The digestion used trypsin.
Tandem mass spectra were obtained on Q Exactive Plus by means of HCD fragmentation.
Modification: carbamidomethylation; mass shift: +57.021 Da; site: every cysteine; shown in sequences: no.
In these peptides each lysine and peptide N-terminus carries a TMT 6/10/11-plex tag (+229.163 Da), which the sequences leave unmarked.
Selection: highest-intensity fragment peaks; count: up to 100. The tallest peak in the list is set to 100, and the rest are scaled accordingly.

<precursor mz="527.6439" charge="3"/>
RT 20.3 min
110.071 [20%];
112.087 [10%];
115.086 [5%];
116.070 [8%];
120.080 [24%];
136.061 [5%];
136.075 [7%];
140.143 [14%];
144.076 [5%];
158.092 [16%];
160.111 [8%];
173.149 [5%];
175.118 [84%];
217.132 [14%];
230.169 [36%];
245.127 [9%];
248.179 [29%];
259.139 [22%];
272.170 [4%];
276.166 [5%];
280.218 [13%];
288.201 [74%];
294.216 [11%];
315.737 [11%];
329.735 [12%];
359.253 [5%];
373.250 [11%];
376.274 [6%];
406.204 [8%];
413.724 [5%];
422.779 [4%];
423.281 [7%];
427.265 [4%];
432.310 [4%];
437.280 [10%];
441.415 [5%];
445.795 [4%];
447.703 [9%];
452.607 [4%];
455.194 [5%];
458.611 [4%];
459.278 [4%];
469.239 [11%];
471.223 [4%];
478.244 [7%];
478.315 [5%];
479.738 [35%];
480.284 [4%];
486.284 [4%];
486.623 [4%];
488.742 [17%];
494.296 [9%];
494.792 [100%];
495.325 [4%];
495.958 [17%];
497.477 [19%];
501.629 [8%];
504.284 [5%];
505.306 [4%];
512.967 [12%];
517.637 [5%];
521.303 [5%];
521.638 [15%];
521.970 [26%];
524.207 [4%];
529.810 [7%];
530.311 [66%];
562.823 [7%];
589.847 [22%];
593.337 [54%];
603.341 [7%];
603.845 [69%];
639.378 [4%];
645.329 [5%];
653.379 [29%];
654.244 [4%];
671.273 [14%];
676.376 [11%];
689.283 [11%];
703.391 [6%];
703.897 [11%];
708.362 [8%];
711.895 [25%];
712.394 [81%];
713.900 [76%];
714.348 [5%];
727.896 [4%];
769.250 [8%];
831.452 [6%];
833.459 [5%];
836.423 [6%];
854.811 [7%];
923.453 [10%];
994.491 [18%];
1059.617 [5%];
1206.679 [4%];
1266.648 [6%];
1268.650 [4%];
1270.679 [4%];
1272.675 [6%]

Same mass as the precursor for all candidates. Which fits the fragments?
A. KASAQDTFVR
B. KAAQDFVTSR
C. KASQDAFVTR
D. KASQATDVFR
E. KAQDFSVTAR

C, sequence KASQDAFVTR. b and y ions with a match: 10 for A, 6 for B, 18 for C, 10 for D and 6 for E.

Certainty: 99%
Explained peaks: 494.792: b5 2+, 175.118: y1, 603.845: b7 2+, 530.311: b6 2+, 593.337: y5, 230.169: whole tag, 653.379: b8 2+, 521.970: prec-NH3 3+, 120.080: Imm-F, 259.139: y2-NH3, 994.491: y9, 488.742: y9-H2O 2+, 158.092: y1-NH3, 521.638: prec-H2O 3+, 329.735: b2 2+, 294.216: b1 2+, 703.897: b9 2+, 373.250: b3 2+, 923.453: y8, 437.280: b4 2+, 112.087: Imm-R-NH3, 708.362: y6, 836.423: y7, 521.303: b6-H2O 2+, 276.166: y2, 1059.617: b6, 1206.679: b7, 486.284: b5-NH3 2+